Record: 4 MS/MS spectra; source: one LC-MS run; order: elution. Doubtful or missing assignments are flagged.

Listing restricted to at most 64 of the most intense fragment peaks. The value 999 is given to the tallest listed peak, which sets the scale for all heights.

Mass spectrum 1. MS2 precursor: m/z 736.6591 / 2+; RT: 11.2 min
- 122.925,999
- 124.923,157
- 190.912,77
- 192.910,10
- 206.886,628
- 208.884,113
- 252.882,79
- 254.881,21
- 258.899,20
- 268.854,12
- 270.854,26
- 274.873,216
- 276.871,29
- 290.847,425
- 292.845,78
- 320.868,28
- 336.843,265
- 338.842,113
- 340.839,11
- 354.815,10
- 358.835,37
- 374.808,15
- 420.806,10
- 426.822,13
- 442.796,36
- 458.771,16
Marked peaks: nothing assigned
Interpretation: unknown

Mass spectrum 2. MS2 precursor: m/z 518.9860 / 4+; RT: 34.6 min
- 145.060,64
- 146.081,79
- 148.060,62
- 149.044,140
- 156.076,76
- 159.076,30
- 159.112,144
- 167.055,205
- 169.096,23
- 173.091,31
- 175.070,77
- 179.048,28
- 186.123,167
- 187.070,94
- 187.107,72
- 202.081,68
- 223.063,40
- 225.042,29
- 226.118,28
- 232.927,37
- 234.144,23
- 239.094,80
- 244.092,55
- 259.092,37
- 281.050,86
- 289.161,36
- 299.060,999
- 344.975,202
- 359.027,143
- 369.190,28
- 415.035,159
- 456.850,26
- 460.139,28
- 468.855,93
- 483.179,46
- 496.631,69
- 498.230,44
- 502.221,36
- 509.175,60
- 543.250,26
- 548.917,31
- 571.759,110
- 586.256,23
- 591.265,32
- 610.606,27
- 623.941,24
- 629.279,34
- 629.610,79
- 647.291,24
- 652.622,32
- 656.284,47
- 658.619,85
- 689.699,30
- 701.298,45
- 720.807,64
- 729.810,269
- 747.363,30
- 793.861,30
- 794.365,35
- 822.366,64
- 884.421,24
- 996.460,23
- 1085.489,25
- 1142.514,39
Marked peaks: y1 (148.060) | a2 (159.112) | b2-18 (169.096) | b2 (187.107) | int SGG (202.081) | b3-18 (226.118) | int GGE (244.092) | y2-18 (259.092) | y10(2+) (543.250) | y11(2+) (571.759) | b15-18(2+) (586.256) | y5 (591.265) | y19(3+) (610.606) | y12(2+) (629.279) | y20(3+) (629.610) | y21(3+) (658.619) | y14(2+) (701.298) | y15-18(2+) (720.807) | y15(2+) (729.810) | y6 (747.363) | y16(2+) (793.861) | y16(2+) 13C (794.365) | y17(2+) (822.366) | y7 (884.421) | y10 (1085.489) | y11 (1142.514)
Interpretation: VSGGEGKGGSDGGGSHRKEGEE
Probability correct: 0.99
Error: -0.3 ppm | Matched intensity: 31% | Backbone bonds with an ion: 14 of 21 | Stretches of unproven order: G4-E5, G9-S10, G13-S15, K18-E21

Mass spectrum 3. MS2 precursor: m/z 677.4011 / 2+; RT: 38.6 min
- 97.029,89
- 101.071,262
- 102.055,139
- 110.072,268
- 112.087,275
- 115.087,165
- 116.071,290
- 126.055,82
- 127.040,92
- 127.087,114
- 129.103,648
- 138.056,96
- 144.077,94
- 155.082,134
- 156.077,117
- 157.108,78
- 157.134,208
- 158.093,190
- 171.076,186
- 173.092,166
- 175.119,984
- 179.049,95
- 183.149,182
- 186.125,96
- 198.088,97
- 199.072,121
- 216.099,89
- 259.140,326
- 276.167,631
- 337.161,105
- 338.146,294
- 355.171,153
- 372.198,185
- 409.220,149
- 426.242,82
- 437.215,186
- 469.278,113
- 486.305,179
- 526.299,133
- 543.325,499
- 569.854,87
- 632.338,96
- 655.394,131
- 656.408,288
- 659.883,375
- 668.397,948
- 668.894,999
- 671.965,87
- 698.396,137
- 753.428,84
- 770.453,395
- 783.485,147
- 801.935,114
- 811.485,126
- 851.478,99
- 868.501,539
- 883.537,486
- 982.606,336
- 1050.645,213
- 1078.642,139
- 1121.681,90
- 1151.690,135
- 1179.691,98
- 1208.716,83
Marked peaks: a1 (101.071) | imm R-17 (112.087) | int GP-28 (127.087) | int GP (155.082) | y1-18 (157.108) | y1-17 (158.093) | y1 (175.119) | b2-18 (198.088) | b2-17 (199.072) | b2 (216.099) | y2-17 (259.140) | y2 (276.167) | b3-17 (355.171) | b3 (372.198) | b8-17(2+) (426.242) | y4-17 (469.278) | y4 (486.305) | y5-17 (526.299) | y5 (543.325) | y10(2+) (569.854) | y6 (656.408) | parent-18(2+) (668.397) | parent-17(2+) (668.894) | b6 (698.396) | y7-17 (753.428) | y7 (770.453) | a7 (783.485) | b7 (811.485) | b8-17 (851.478) | b8 (868.501) | y8 (883.537) | y9 (982.606) | a10 (1050.645) | b10 (1078.642) | y10-17 (1121.681) | a11 (1151.690) | b11 (1179.691) | y11-17 (1208.716)
Interpretation: QSRVLNLGPITR
Probability correct: 0.99
Error: -0.9 ppm | Matched intensity: 69% | Backbone bonds with an ion: 9 of 11 | Stretches of unproven order: Q1-S2, P9-I10

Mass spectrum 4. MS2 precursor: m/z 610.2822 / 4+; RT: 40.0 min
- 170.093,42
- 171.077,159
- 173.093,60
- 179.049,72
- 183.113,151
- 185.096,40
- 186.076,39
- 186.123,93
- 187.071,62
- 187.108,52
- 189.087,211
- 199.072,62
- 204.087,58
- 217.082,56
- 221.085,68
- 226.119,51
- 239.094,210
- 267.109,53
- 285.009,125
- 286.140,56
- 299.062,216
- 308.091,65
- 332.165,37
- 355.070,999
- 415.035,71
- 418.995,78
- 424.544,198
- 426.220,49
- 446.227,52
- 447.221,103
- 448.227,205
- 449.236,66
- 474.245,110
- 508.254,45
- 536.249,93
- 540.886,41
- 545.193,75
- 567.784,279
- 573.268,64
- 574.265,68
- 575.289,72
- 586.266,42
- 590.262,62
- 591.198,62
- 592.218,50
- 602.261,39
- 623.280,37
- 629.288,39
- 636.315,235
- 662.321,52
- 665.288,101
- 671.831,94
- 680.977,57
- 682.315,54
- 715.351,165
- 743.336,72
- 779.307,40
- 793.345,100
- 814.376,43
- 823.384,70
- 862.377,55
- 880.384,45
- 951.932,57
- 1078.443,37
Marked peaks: a2 (183.113) | y2-17 (187.071) | y13(3+) (424.544) | y14(3+) (448.227) | y5 (474.245) | a5 (508.254) | b5 (536.249) | y12(2+) (567.784) | y6 (575.289) | y13(2+) (636.315) | y7 (662.321) | b6 (665.288) | y14(2+) (671.831) | y15(2+) (715.351) | y22(3+) (743.336) | b7 (793.345) | y17-18(2+) (814.376) | y17(2+) (823.384) | b8-18 (862.377) | b8 (880.384) | y19(2+) (951.932) | b10-18 (1078.443)
Interpretation: [-17.0265]-QVSTHEQSESAHGRTGTSTGGRQG
Probability correct: 0.99
Error: +1.2 ppm | Matched intensity: 37% | Backbone bonds with an ion: 12 of 23 | Stretches of unproven order: Q1-V2, S3-H5, G13-T17, G20-G24

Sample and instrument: Source species: Homo sapiens. Urine diluted with urea/NH4OH/SDS, 20 kDa ultrafiltration, PD-10 desalting, lyophilised, reconstituted in water; CE-MS/MS on Orbitrap Velos, positive mode, HCD top 20. The sample: material: urine; method: CE-MS/MS, Orbitrap Velos, positive mode, HCD. The peptides went into the measurement without being digested by a protease.